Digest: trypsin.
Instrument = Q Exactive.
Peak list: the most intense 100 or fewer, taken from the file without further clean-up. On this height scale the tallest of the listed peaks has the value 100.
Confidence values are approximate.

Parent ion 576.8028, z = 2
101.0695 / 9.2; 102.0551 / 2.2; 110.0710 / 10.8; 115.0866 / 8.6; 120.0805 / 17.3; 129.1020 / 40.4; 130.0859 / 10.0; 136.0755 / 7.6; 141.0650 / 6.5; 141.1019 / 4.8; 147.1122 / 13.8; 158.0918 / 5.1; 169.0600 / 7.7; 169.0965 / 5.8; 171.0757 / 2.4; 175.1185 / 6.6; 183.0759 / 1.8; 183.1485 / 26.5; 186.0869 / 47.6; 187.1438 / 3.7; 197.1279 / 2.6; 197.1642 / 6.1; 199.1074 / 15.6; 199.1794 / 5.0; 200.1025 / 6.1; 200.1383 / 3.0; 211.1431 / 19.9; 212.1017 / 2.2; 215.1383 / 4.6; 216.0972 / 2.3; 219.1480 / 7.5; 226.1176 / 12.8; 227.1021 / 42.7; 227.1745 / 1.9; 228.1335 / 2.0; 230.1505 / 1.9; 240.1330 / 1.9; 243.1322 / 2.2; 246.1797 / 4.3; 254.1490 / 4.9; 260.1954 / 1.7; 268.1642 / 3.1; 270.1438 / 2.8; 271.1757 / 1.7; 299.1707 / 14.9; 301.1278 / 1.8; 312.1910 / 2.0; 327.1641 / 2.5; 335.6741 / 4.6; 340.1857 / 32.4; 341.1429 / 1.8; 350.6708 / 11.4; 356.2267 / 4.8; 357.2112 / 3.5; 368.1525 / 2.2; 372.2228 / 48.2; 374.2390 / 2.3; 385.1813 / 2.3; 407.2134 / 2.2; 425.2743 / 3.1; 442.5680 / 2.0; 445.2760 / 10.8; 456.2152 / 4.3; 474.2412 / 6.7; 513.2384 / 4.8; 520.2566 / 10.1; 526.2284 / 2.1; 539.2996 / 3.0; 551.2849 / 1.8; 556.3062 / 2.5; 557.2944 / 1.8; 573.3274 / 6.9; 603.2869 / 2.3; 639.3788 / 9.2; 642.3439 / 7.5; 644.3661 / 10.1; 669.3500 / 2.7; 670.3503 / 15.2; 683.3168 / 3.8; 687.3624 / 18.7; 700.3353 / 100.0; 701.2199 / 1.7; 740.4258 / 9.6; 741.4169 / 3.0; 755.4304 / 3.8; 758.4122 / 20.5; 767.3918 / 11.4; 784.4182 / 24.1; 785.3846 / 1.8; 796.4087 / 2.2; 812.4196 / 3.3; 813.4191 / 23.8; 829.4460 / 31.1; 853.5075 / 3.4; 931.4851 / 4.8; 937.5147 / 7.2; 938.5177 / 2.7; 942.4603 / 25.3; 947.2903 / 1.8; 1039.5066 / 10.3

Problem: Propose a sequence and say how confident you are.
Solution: LPELPENANR (prob. 0.99)

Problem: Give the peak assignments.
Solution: 175.1185 [y_1+]; 474.2412 [y_4+]; 603.2869 [y_5+]; 700.3353 [y_6+]; 350.6708 [y_6++]; 813.4191 [y_7+]; 407.2134 [y_7++]; 942.4603 [y_8+]; 1039.5066 [y_9+]; 520.2566 [y_9++]; 211.1431 [b_2+]; 340.1857 [b_3+]; 158.0918 [y_1-NH3+]; 183.1485 [a_2+]; 312.1910 [a_3+]; 341.1429 [internal-PEN]; 102.0551 [E immonium]
Probable second peptide in the scan: ANIITPAVPQK/2 at m/z 576.34, with 147.1122 [y_1+]; 186.0869 [b_2+]; 299.1707 [b_3+]; 372.2228 [y_3+]; 639.3788 [y_6+]; 740.4258 [y_7+]; 853.5075 [y_8+]